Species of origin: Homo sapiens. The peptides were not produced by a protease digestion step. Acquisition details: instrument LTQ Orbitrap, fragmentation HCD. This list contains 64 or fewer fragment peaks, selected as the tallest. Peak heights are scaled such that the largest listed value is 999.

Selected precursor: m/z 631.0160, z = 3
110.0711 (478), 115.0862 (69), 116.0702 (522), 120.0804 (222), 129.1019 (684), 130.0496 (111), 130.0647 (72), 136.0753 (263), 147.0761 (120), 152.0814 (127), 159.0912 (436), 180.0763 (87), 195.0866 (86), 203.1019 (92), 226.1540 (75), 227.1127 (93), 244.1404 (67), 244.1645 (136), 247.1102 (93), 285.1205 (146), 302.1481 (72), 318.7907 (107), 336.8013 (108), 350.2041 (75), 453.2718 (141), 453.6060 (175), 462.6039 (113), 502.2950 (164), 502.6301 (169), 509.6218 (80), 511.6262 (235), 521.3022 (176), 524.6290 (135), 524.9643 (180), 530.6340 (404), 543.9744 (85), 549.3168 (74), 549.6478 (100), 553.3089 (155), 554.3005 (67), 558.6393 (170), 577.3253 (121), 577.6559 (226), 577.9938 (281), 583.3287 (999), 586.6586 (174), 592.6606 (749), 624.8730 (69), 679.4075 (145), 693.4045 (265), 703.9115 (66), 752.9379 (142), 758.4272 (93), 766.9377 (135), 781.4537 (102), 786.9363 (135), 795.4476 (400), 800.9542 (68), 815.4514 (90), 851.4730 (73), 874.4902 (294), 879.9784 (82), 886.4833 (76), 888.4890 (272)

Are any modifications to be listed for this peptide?
The answer is no.

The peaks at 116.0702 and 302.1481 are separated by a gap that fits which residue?
The peaks are 186.0779 apart, matching tryptophan (W) with residue mass 186.0793.

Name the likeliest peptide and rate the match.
{"SRWLRKVKHGHFGWP": "99%"}

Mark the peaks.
{"immonium H": 110.0711, "y1": 116.0702, "immonium F": 120.0804, "immonium W": 159.0912, "b2-NH3": 227.1127, "b2": 244.1404, "y2": 302.1481, "b5²⁺": 350.2041, "b10²⁺": 624.8730, "b11²⁺": 693.4045, "b12-NH3²⁺": 758.4272, "b12²⁺": 766.9377, "b13-NH3²⁺": 786.9363, "b13²⁺": 795.4476, "b14-NH3²⁺": 879.9784, "b14²⁺": 888.4890}

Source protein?
Sequestosome-1 (SQSTM1, Q13501), residues 182 to 196.